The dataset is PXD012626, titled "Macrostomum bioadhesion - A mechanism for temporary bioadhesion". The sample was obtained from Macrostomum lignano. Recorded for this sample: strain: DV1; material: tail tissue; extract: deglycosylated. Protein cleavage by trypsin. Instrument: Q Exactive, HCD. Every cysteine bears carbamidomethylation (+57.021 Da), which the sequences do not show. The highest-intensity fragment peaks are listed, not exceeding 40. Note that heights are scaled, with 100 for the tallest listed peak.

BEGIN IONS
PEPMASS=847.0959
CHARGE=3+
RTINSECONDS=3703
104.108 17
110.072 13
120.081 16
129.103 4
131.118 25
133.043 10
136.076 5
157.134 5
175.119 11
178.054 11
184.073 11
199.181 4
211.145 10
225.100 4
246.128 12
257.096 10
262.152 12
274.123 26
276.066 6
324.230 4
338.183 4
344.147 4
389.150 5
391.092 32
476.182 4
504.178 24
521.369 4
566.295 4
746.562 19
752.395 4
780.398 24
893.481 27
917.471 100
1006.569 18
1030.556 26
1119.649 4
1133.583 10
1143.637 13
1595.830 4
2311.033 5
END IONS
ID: ICDDILDVLDSHLIPSATVAESR (fairly high, 90%)
Chemical formula: C108H179N29O39S | Calculated mass: 2538.2636 Da | Precursor error: +0.9 ppm | Share of listed intensity explained: 61% | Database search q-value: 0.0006 | Observed mass: 2538.266 Da | Residues the ladder does not order: I1-C2, I5-V8, L9-H12, P15-E21
Annotation: 175.119 (y1 +R), 262.152 (y2 +S), 917.471 (y9), 1030.556 (y10 +I), 1143.637 (y11 +L), 1595.830 (y15), 1133.583 (y21^2), 274.123 (b2 +IC), 389.150 (b3 +D), 504.178 (b4 +D), 246.128 (a2), 476.182 (a4), 211.145 (int IP), 225.100 (int SH), 276.066 (int CD), 324.230 (int LIP), 338.183 (int SHL), 344.147 (int DDI), 391.092 (int CDD), 110.072 (Imm-H), 133.043 (Imm-C(cam))